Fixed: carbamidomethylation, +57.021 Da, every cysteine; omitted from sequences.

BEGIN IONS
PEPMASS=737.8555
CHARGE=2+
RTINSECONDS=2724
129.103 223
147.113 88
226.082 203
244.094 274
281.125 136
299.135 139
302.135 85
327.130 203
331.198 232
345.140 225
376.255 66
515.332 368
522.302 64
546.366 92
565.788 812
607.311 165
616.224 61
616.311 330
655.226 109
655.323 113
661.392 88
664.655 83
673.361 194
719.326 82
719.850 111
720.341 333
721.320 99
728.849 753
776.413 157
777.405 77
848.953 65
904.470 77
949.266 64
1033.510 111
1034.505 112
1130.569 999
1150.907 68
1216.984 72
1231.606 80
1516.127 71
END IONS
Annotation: {"147.113": "y1 +K", "376.255": "y3 +TK", "546.366": "y5 +VA", "661.392": "y6 +D", "331.198": "y6++", "776.413": "y7 +D", "904.470": "y8 +Q", "1033.510": "y9 +E", "1130.569": "y10 +P", "565.788": "y10++", "1231.606": "y11 +T", "616.311": "y11++", "244.094": "b2 +EN", "345.140": "b3 +T", "129.103": "y1-H2O", "607.311": "y11-H2O++", "226.082": "b2-H2O", "327.130": "b3-H2O", "728.849": "p-H2O++", "1034.505": "y9 iso1"}
Peptide: ENTPEQDDVATKK (prob. 99%)
Calculated monoisotopic mass: 1473.6947 Da
Precursor mass error: +1.2 ppm
Bond coverage: 9 of 12
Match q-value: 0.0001
Species: Saccharomyces cerevisiae
Stretches of unproven order: E1-N2, V9-A10, T11-K12

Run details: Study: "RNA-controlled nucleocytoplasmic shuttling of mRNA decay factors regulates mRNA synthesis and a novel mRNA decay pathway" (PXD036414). Sampled organism(s): Saccharomyces cerevisiae. Sample details: treatment: anti-FLAG pull-down (bait Xrn1-FLAG); extract: SDS-PAGE in-gel tryptic digest. For digestion, trypsin was used. Tandem mass spectra were obtained on Q Exactive by means of HCD fragmentation.